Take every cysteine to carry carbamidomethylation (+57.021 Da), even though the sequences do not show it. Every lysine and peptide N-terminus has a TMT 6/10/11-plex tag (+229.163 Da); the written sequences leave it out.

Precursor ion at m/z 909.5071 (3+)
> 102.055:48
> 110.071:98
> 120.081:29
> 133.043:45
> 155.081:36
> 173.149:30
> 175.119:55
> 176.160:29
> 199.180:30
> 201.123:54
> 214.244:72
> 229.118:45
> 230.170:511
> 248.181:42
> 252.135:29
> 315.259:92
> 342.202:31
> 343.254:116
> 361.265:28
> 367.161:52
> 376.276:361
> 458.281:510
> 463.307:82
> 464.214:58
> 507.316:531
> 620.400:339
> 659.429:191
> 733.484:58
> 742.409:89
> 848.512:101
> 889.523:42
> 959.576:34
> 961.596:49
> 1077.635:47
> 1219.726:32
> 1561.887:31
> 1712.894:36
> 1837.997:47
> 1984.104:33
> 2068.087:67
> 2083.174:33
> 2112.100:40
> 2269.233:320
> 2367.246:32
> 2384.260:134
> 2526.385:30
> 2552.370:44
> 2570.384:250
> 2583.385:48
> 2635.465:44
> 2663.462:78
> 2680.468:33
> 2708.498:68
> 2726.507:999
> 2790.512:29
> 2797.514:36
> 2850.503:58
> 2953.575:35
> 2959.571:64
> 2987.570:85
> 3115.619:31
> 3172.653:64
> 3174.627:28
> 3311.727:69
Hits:
* IN(+0.98)GEVSSISSKFETEPVSK (prob. 0.99)
PTMs: deamidation on N2 | Calculated mass: 2725.4994 Da | Error: +0.0 ppm | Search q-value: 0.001 | Observed mass: 2725.499 Da | Stretches of unproven order: G3-E4, S6-K11, F12-E13, T14-E15, P16-V17
Peak identities: 102.055 [imm(E)]; 120.081 [imm(F)]; 230.170 [whole tag]; 315.259 [a1]; 343.254 [b1]; 376.276 [y1]; 458.281 [b2]; 463.307 [y2]; 659.429 [y4]; 889.523 [y6]; 1561.887 [b11]; 1837.997 [b13]; 1984.104 [y14]; 2068.087 [b15]; 2083.174 [y15]; 2269.233 [y17]; 2367.246 [y18-NH3]; 2384.260 [y18]; 2726.507 [prec]

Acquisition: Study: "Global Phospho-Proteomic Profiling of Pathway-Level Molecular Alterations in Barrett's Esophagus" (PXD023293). The sample under study is from Homo sapiens. Recorded for this sample: material: esophageal biopsy; multiplexed: Barrett's esophagus, paired adjacent normal and non-Barrett's control biopsies. Digestion: trypsin. The mass spectrometer was Q Exactive HF-X. The software merged each recognised isotope cluster into one peak at charge 1.